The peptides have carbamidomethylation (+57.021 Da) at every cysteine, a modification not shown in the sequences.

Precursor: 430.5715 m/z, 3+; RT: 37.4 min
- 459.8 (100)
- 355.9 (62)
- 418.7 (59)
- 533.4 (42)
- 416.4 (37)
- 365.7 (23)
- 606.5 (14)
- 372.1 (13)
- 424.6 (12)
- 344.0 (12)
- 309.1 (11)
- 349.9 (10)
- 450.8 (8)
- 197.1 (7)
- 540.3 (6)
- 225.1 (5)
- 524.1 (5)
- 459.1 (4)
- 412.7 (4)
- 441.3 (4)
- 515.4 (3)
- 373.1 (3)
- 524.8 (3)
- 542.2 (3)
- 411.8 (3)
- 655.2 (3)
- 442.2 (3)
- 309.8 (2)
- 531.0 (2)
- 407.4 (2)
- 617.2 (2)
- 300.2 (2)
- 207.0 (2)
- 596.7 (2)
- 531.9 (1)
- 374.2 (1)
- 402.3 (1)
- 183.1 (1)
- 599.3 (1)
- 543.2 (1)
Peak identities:
m/z 197.1: a2
m/z 225.1: b2
m/z 309.1: y5++
m/z 344.0: a3
m/z 349.9: y9-H2O+++
m/z 355.9: y9+++
m/z 365.7: y6++
m/z 372.1: b3
m/z 373.1: b3 iso1
m/z 416.4: y7++
m/z 424.6: p-H2O+++
m/z 459.1: b4
m/z 459.8: y8++
m/z 533.4: y9++
m/z 542.2: b5-H2O
m/z 543.2: b5-H2O iso1
m/z 655.2: b6-H2O
Putative peptide: (pyro)-QLFSTLPVHHK
Conf.: 0.99
Modified residues: cyclisation to pyroglutamate on the N-terminus; Formula: C61H92N16O15; Calculated monoisotopic mass: 1288.6928 Da; Precursor mass error: -0.1 ppm; Matched intensity: 73%; Observed mass: 1288.693 Da

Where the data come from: Recorded for this sample: run type: standard; material: synthetic tryptic peptide pool. Instrument used: Orbitrap Fusion ETD. Fragmentation used: CID. Fragment m/z values are accurate only to about 0.5. These are synthetic peptides, not a digest.